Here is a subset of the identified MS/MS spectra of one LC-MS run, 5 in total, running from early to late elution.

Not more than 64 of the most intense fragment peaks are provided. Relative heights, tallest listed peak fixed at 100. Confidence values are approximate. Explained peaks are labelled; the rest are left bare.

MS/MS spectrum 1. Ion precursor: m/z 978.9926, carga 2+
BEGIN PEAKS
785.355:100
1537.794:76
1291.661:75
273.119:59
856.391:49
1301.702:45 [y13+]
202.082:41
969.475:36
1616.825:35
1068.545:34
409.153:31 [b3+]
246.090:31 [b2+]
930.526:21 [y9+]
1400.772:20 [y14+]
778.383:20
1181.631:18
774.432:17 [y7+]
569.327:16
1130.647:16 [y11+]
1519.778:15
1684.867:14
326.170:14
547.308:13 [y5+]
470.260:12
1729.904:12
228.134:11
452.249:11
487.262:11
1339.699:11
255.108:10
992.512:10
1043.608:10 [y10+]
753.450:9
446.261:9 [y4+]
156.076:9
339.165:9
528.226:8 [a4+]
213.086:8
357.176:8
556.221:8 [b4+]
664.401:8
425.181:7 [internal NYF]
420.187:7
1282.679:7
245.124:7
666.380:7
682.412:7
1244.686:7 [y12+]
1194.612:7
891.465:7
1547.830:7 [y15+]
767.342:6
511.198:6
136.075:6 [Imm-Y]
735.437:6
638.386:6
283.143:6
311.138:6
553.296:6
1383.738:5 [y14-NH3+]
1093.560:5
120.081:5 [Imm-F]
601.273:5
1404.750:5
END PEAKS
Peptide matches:
  MNYFVGNSLGVNLTGIEK at M+1 [very high, 99%]

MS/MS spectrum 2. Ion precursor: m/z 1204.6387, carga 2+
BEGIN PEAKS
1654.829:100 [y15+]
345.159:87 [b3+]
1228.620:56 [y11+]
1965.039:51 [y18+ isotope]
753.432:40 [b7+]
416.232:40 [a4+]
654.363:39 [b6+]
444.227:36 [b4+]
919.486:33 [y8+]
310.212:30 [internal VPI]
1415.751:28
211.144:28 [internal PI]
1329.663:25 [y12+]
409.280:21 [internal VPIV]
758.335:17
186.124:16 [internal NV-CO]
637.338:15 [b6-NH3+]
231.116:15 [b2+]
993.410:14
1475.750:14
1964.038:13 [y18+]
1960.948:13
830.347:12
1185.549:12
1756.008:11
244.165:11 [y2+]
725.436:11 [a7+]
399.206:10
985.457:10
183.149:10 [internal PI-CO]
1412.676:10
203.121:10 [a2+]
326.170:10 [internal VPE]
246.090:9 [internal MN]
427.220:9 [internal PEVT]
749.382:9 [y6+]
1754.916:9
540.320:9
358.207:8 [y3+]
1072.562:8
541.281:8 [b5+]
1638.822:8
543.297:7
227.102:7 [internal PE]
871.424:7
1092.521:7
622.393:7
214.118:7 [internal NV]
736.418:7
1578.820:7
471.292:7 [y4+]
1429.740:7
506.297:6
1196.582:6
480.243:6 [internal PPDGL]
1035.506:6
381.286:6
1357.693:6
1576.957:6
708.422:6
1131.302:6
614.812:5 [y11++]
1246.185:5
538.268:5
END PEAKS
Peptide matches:
  VMNVPIVPEVTPPDGLYDINPK at M+1 [high, 90%]

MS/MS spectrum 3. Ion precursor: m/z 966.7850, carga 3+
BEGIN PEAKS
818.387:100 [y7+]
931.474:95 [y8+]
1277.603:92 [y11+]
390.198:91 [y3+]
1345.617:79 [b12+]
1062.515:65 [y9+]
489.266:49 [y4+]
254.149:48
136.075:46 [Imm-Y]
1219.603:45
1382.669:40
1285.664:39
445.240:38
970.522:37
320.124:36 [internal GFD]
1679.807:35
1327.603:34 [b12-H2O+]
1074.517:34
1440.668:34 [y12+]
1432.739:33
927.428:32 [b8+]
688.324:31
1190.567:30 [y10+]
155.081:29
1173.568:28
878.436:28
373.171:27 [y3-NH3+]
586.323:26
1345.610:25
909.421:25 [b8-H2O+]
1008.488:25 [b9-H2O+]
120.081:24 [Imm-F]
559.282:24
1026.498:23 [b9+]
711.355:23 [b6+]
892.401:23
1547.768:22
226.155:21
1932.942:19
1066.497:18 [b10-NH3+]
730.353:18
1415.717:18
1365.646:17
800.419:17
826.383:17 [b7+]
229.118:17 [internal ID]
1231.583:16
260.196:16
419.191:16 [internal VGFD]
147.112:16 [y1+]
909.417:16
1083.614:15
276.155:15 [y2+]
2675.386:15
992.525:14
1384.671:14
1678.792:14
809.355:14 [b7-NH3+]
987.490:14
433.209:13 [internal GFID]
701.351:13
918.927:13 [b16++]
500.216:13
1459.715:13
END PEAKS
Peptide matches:
  QQHGFIDTVGFDLYSQMLEEAVNEK [very high, 99%]

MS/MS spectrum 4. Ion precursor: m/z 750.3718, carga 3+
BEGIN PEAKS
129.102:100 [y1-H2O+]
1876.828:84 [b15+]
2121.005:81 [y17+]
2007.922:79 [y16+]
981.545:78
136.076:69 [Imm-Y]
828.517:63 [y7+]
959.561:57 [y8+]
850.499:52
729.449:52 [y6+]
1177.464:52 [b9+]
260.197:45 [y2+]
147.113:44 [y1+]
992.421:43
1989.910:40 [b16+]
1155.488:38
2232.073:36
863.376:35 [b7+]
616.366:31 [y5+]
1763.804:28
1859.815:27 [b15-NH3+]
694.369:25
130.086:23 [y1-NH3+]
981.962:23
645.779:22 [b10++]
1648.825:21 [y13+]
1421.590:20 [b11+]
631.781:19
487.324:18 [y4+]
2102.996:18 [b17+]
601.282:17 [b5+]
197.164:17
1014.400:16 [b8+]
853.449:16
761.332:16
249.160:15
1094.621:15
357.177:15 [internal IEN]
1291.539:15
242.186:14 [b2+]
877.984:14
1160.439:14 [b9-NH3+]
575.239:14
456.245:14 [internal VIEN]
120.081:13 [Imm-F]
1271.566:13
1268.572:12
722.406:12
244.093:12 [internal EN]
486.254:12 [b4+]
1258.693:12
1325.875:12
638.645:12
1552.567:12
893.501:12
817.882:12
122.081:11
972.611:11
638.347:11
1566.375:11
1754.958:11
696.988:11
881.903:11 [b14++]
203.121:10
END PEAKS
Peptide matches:
  KLEDDFDEYIMVIENIIK with a sodium ion in place of a proton (+21.982 Da) (unlocalised) [high, 90%]

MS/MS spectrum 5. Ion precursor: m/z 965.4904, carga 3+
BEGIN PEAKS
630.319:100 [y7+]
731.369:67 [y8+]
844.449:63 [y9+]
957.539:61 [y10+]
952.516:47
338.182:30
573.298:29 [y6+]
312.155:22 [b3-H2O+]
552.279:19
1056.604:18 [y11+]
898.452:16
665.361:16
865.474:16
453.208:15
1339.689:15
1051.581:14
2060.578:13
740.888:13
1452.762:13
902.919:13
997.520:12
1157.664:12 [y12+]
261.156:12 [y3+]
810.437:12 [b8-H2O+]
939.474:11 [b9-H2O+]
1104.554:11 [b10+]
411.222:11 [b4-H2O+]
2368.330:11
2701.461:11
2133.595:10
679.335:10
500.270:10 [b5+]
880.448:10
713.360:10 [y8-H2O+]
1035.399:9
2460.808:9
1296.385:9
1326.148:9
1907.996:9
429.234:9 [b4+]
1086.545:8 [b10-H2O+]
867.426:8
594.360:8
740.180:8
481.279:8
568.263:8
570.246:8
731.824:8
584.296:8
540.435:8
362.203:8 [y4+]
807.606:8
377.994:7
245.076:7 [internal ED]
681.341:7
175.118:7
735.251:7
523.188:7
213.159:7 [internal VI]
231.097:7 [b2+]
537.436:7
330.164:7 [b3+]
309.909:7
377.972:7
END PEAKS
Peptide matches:
  ETVVANTIEFM[+15.9949]EDIETVIITGPNTGGK [very high, 99%]

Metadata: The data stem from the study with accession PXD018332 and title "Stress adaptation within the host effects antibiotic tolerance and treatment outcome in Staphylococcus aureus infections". The specimen is from Staphylococcus aureus. Sample conditions: extract: insoluble protein fraction, trypsin digest. Protease: trypsin. Instrument: Q Exactive.